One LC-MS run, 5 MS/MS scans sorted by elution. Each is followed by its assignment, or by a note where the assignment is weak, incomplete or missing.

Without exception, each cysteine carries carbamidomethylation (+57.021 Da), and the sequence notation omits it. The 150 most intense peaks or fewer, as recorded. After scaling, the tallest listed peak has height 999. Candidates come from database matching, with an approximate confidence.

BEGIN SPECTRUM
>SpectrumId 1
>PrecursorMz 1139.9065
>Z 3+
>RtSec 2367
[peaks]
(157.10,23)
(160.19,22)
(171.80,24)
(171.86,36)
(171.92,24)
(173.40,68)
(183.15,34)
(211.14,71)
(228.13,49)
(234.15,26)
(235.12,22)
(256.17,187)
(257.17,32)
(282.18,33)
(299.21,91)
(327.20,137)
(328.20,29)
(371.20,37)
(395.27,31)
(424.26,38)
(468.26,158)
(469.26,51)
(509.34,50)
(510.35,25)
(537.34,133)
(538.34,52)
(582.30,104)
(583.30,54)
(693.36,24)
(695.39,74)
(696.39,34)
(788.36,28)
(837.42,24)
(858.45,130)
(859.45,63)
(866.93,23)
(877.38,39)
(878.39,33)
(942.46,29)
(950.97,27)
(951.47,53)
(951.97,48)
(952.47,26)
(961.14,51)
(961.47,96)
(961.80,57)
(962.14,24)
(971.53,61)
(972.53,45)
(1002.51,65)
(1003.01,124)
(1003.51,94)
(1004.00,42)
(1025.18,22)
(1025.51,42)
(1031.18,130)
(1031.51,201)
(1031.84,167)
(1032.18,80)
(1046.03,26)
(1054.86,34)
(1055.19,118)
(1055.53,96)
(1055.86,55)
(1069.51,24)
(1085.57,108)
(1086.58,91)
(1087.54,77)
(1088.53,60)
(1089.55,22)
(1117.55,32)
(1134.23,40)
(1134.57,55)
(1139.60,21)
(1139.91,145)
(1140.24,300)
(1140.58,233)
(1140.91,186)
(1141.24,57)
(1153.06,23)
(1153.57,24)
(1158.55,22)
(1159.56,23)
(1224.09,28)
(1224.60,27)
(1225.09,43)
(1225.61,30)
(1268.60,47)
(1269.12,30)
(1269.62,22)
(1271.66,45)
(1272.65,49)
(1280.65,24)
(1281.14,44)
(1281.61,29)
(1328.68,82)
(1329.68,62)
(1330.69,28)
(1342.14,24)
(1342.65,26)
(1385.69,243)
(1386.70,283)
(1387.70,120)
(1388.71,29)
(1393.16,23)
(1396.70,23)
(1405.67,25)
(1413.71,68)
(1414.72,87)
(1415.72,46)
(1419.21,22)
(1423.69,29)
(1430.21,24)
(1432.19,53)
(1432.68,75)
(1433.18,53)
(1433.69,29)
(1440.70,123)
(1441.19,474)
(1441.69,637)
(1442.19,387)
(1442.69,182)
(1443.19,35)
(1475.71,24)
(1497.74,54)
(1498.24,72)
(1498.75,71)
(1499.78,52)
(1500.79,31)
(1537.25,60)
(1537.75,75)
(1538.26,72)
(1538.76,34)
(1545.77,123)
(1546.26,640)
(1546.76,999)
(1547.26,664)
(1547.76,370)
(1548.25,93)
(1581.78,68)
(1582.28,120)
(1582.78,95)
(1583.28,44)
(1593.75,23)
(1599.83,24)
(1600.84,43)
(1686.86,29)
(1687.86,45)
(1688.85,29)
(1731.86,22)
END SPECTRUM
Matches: no peptide assigned

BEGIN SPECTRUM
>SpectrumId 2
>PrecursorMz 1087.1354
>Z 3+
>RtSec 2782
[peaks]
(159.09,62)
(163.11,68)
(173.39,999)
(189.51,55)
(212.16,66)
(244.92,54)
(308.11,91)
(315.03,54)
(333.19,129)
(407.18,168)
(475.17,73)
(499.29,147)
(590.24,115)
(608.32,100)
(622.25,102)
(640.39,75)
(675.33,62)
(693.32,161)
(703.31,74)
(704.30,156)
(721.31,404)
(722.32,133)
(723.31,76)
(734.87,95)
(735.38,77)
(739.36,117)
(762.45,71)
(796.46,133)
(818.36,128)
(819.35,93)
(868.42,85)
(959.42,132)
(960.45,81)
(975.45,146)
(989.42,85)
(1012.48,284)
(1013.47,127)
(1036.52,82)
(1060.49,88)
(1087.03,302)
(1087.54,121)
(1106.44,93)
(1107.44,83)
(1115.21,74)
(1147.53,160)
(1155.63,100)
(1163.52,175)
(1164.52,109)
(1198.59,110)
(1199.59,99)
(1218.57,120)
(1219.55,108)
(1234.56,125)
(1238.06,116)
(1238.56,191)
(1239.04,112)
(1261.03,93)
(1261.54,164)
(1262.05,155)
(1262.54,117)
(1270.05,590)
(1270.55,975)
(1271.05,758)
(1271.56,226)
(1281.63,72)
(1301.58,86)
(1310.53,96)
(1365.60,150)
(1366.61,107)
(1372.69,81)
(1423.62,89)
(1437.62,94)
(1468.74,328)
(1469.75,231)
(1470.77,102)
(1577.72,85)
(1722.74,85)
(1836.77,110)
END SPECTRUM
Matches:
#1 WQCFVPCGAGFLNGN[+0.9840]GGAM[+15.9949]ASTGYMAGFWK	tentative
#2 WQCFVPCGAGFLNGN[+0.9840]GGAMASTGYM[+15.9949]AGFWK	doubtful
#3 WQCFVPCGAGFLN[+0.9840]GNGGAM[+15.9949]ASTGYMAGFWK	doubtful
Identified fragments, assuming the first:
1270.55 → y25++ M+1
1271.05 → y25++ M+2
1270.05 → y25++
721.31 → b5
1271.56 → y25++ M+3
407.18 → int CFV
1261.54 → y25-NH3++
693.32 → a5
1147.53 → y10
1262.05 → y25-NH3++ M+1
1365.60 → y12
975.45 → y19++
722.32 → b5 M+1
333.19 → y2
818.36 → b6
1218.57 → y11
1262.54 → y25-NH3++ M+2
739.36 → y6
1836.77 → y18
1366.61 → y12 M+1
622.25 → b4
608.32 → y5
1310.53 → b11
1261.03 → y25-H2O++
819.35 → b6 M+1
1106.44 → b9
1423.62 → b12
1060.49 → y9
1722.74 → y17
1107.44 → b9 M+1
703.31 → b5-H2O
475.17 → b3
159.09 → imm. W

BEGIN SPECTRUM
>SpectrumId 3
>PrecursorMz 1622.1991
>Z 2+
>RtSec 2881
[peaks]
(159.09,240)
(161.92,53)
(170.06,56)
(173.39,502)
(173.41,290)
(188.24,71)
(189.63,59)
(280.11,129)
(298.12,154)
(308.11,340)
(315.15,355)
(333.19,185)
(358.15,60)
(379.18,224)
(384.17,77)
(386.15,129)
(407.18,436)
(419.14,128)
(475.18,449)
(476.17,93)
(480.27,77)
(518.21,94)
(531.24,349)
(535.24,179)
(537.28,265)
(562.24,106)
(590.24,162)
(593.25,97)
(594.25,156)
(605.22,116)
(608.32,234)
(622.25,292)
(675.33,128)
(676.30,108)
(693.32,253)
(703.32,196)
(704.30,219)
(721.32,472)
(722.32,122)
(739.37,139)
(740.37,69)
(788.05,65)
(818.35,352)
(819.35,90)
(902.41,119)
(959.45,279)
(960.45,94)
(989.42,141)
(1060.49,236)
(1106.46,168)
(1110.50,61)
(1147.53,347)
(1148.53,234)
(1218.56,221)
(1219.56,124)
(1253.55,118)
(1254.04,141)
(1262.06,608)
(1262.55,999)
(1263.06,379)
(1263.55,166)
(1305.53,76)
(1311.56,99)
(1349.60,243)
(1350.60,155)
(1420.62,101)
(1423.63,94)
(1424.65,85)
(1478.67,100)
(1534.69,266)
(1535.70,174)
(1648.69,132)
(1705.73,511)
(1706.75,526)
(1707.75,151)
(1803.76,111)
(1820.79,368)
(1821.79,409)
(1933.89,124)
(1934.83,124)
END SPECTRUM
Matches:
#1 WQCFVPCGAGFLN[+0.9840]GNGGAMASTGYMAGFWK	leaning
#2 WQCFVPCGAGFLNGN[+0.9840]GGAMASTGYMAGFWK	doubtful
Identified fragments, assuming the first:
1262.55 → y25++ M+1
1262.06 → y25++
1706.75 → y17 M+1
1705.73 → y17
721.32 → b5
475.18 → b3
407.18 → int CFV
1821.79 → y18 M+1
1263.06 → y25++ M+2
1820.79 → y18
315.15 → b2
818.35 → b6
1147.53 → y10
308.11 → int CF
622.25 → b4
959.45 → y8
1534.69 → y15
537.28 → y4
693.32 → a5
1349.60 → y12
159.09 → imm. W
1060.49 → y9
608.32 → y5
1148.53 → y10 M+1
1218.56 → y11
704.30 → b5-NH3
333.19 → y2
535.24 → int QCFV
1106.46 → b9
1263.55 → y25++ M+3
590.24 → int PCGAGF
594.25 → a4
1350.60 → y12 M+1
298.12 → b2-NH3
1707.75 → y17 M+2
739.37 → y6
280.11 → int CF-CO
386.15 → int PCGA
1933.89 → y19
1219.56 → y11 M+1
722.32 → b5 M+1
902.41 → y7
1253.55 → y25-NH3++
605.22 → b4-NH3
1803.76 → y18-NH3
1420.62 → y13
1311.56 → y26++
1423.63 → b12
960.45 → y8 M+1
819.35 → b6 M+1
1424.65 → b12 M+1
480.27 → y3
740.37 → y6 M+1

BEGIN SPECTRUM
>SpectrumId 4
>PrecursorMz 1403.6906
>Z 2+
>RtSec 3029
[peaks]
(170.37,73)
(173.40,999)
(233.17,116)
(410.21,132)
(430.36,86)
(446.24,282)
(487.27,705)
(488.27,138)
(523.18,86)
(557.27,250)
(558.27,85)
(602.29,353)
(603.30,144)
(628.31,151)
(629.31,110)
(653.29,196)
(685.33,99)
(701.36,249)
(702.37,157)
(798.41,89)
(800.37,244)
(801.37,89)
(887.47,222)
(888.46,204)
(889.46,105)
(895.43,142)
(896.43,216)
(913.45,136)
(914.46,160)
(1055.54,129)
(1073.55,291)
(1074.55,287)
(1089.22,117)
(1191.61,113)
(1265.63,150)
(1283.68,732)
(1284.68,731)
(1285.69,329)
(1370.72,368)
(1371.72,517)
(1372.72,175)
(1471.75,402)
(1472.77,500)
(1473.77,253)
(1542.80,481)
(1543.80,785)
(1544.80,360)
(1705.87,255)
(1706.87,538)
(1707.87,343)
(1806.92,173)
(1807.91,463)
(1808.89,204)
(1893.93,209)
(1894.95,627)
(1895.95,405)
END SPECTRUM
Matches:
#1 FLNAQ[-17.0265]AGDLSTYATSPIWSVVDGPWK	leaning
#2 FLN[-17.0265]AQAGDLSTYATSPIWSVVDGPWK	doubtful
Identified fragments, assuming the first:
1543.80 → y14 M+1
1283.68 → y11
1284.68 → y11 M+1
487.27 → y4
1371.72 → y12 M+1
1472.77 → y13 M+1
1542.80 → y14
1471.75 → y13
1370.72 → y12
1544.80 → y14 M+2
602.29 → y5
1285.69 → y11 M+2
1073.55 → y9
1074.55 → y9 M+1
446.24 → b4
1705.87 → y15
1473.77 → y13 M+2
557.27 → b5
701.36 → y6
887.47 → y8
896.43 → b9-NH3
1372.72 → y12 M+2
1806.92 → y16
702.37 → y6 M+1
628.31 → b6
603.30 → y5 M+1
895.43 → b9-H2O
488.27 → y4 M+1
913.45 → b9
410.21 → int LNAQ[-17.0265]
1055.54 → y9-H2O
233.17 → a2
629.31 → b6 M+1
685.33 → b7

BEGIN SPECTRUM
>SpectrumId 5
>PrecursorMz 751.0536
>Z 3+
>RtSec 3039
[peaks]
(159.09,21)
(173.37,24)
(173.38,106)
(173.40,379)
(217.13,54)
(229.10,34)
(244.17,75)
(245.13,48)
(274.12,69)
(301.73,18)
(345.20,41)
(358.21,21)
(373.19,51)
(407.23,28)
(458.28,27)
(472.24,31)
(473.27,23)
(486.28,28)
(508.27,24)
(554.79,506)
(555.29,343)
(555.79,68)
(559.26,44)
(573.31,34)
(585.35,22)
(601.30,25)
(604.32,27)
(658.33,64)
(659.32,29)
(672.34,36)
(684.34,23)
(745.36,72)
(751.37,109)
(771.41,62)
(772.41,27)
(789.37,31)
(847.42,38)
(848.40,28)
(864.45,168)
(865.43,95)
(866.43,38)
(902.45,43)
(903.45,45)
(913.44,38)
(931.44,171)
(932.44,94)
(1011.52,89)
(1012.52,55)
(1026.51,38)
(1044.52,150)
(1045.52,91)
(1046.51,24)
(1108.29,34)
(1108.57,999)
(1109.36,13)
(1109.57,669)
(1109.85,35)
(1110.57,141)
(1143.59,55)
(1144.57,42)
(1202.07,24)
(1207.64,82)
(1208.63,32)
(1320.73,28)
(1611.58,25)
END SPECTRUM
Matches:
#1 AAMVLSGDWLVPFLNQ[+0.9840]TYPK	leaning
#2 AAMVLSGDWLVPFLN[+0.9840]QTYPK	doubtful
Identified fragments, assuming the first:
1108.57 → y9
1109.57 → y9 M+1
554.79 → y9++
555.29 → y9++ M+1
931.44 → b9
864.45 → y7
1044.52 → b10
1110.57 → y9 M+2
932.44 → b9 M+1
1045.52 → b10 M+1
1011.52 → y8
1207.64 → y10
244.17 → y2
745.36 → b8
274.12 → b3
555.79 → y9++ M+2
1012.52 → y8 M+1
1143.59 → b11
217.13 → int PF-CO
373.19 → b4
245.13 → int PF
345.20 → a4
1026.51 → b10-H2O
847.42 → y7-NH3
573.31 → b6
1320.73 → y11
486.28 → b5
407.23 → y3
458.28 → a5
604.32 → y10++
1046.51 → b10 M+2
508.27 → y4
358.21 → int PFL
159.09 → imm. W

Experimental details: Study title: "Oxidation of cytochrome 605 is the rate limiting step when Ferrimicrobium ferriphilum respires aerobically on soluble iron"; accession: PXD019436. The sample derives from Ferrimicrobium acidiphilum DSM 19497. Sample conditions: run type: fraction series; strain: DSM 19497; material: cells; fraction: basic reverse phase fraction 06. Digestion protease: trypsin. The fragmentation method was HCD, and the measurements were made on Orbitrap Fusion.